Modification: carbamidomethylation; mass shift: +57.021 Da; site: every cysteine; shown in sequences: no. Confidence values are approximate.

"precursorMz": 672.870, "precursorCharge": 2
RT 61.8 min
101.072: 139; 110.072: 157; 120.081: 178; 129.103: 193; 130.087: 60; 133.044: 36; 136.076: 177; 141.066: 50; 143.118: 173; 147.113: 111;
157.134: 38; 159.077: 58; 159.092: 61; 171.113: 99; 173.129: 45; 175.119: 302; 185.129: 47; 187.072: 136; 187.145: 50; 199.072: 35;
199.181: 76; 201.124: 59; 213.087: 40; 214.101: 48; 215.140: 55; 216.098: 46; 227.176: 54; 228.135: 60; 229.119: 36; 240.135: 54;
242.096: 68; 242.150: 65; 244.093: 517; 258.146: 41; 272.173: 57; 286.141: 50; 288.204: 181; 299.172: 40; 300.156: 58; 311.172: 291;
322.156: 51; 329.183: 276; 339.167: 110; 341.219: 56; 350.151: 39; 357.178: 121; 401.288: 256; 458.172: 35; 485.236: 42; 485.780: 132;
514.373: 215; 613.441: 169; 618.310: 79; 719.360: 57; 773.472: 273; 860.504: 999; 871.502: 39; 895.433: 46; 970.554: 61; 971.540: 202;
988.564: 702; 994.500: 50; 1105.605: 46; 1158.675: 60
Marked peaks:
* 101.072 = imm Q
* 133.044 = imm C(cam)
* 143.118 = internal-GL-CO
* 159.077 = a2
* 171.113 = internal-GL
* 175.119 = y1
* 187.072 = b2
* 199.181 = internal-II-CO
* 216.098 = a3
* 227.176 = internal-II
* 242.150 = internal-LQ
* 244.093 = b3
* 286.141 = internal-N[Deamidated]GL
* 288.204 = y2
* 299.172 = internal-GLQ
* 329.183 = a4
* 339.167 = b4-H2O
* 357.178 = b4
* 401.288 = y3
* 485.236 = b5
* 485.780 = y8-H2O(2+)
* 514.373 = y4
* 613.441 = y5
* 773.472 = y6
* 860.504 = y7
* 970.554 = y8-H2O
* 971.540 = y8-NH3
* 988.564 = y8
* 1158.675 = y10
Possible identities: {"AN[Deamidated]GLQSCVIIIR": "confident, 99%"}
Formula: C57H101N17O18S; Theoretical neutral mass: 1343.7231 Da; Bond coverage: 10 of 11; From protein: Zinc finger RNA-binding protein (ZFR, Q96KR1); Neutral mass: 1343.725 Da; Stretches of unproven order: A1-N2

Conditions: The material is from Homo sapiens. Sample details: material: bladder tissue; method: LC-MS/MS, Q Exactive HF. The protease here was trypsin. Peptide fragmentation: HCD.